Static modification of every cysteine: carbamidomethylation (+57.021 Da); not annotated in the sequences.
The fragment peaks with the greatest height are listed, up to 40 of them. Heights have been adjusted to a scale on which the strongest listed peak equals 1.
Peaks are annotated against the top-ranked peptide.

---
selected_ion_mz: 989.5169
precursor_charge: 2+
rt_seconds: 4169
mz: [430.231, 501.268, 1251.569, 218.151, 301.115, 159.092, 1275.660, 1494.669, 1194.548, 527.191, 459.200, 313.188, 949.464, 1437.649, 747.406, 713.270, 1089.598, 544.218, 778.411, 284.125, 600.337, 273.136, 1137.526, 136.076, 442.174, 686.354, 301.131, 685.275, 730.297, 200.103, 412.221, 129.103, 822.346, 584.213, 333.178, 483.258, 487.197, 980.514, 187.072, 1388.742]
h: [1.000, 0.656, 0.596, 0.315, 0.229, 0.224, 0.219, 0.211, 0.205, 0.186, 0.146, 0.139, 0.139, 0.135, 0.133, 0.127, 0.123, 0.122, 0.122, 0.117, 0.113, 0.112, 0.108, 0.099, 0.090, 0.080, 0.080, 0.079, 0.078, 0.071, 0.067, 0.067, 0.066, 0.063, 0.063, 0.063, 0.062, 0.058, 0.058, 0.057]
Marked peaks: imm. Y at 136.076 | b2 at 200.103 | b3 at 313.188 | b6-NH3 at 686.354 | y6 at 778.411 | precursor-H2O 2+ at 980.514 | y9 at 1089.598 | y11 at 1275.660 | y12 at 1388.742
Peptide call: QALYNLGETPLPEYITR (90%)
Elemental formula: C90H140N22O28 | Mass error: -0.8 ppm | Bond coverage: 6 of 16 | Observed mass: 1977.019 Da | Stretches of unproven order: Q1-A2, Y4-N5, G7-E8, T9-L11, P12-R17

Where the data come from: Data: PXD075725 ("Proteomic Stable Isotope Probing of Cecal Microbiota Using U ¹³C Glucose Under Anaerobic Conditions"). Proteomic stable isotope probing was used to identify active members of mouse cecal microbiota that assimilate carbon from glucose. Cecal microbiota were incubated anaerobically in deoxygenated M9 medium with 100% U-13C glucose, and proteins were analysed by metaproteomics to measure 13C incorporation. Experimental condition: organism: mouse cecal microbiota; treatment: 100% U-13C glucose labelling; medium: deoxygenated M9 medium with 0.3 g/L sodium thioglycolate; setting: anaerobic incubation. Enzyme: trypsin. The measurements used Orbitrap Fusion Lumos as the mass spectrometer and HCD for fragmentation.